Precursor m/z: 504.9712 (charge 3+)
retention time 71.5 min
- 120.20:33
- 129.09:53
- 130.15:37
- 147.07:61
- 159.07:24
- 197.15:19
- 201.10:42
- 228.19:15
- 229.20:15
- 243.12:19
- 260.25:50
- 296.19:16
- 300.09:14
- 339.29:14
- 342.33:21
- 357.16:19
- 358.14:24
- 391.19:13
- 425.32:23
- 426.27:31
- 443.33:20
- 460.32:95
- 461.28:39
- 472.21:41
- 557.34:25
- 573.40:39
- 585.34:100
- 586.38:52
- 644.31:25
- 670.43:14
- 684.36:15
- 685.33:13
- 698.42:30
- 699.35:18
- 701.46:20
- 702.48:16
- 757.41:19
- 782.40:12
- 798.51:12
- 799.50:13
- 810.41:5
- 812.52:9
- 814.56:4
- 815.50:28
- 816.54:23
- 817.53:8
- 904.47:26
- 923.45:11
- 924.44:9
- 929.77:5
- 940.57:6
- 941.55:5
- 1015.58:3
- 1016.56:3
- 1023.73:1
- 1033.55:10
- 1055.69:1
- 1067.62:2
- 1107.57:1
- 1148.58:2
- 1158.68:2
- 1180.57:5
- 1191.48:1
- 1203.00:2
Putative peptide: KVEDLLNQISLLK
Match confidence: 99%
Mods: none; Theoretical neutral mass: 1511.8923 Da; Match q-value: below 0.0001; Protein match: Family with sequence similarity 184, member A (Fam184a, E9PW83); Organism: Mus musculus; Order not fixed by the main ion series: K1-V2, S10-L11
Annotation:
147.07,y1+
260.25,y2+
460.32,y4+
573.40,y5+
701.46,y6+
815.50,y7+
228.19,b2+
357.16,b3+
472.21,b4+
585.34,b5+
698.42,b6+
812.52,b7+
940.57,b8+
129.09,y1-H2O+
243.12,y2-NH3+
443.33,y4-NH3+
342.33,y6-H2O++
798.51,y7-NH3+
339.29,b3-H2O+
923.45,b8-NH3+
557.34,a5+
461.28,y4+ 13C
924.44,b8-NH3+ 13C

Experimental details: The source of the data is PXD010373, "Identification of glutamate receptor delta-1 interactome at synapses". The sample under study is from Mus musculus. Recorded for this sample: strain: Swiss; material: brain synaptic membrane fraction; time: postnatal day 15; extract: immunoprecipitation, on-bead tryptic digest. Digestion: trypsin. Acquisition details: instrument Orbitrap Fusion Lumos, fragmentation HCD. The fragment scans are low resolution (about ±0.5 m/z).